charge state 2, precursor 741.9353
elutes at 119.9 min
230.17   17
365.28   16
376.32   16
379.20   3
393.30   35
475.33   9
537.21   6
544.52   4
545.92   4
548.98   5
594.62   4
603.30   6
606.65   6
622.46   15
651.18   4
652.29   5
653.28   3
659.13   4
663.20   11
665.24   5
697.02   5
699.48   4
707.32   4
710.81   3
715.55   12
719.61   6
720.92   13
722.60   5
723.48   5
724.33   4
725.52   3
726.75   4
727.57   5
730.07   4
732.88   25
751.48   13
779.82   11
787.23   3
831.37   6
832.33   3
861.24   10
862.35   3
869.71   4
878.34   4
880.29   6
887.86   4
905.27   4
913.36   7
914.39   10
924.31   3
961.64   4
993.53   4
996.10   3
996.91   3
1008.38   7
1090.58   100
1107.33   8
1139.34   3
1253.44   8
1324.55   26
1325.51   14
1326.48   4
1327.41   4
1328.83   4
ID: (+229.16)-YPLEEFVK(+229.16) (0.99)
Precursor error: +1.7 ppm | Matched intensity: 46% | Bonds covered: 7 of 7 | Neutral mass: 1481.856 Da | Order taken from the database: none
Peaks accounted for:
365.28 → a1
376.32 → y1
393.30 → b1
475.33 → y2
545.92 → y7^2
603.30 → b3
622.46 → y3
732.88 → precursor-18^2
751.48 → y4
861.24 → b5
993.53 → y6
1008.38 → b6
1090.58 → y7

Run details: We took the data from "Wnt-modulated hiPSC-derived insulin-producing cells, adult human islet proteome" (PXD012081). Biological source: Homo sapiens. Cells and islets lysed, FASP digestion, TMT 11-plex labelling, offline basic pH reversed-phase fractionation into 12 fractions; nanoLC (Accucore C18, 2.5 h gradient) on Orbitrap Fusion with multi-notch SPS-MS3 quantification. Conditions of this sample: run type: fraction series; material: hiPSC-derived pancreatic endocrine cells and adult pancreatic islets (mixed in TMT pool); extract: basic pH reversed-phase peptide fraction. Proteins were proteolysed with trypsin. The instrument was Orbitrap Fusion, and the fragmentation method was CID. Fragment masses are of low resolution, good to about 0.5 m/z.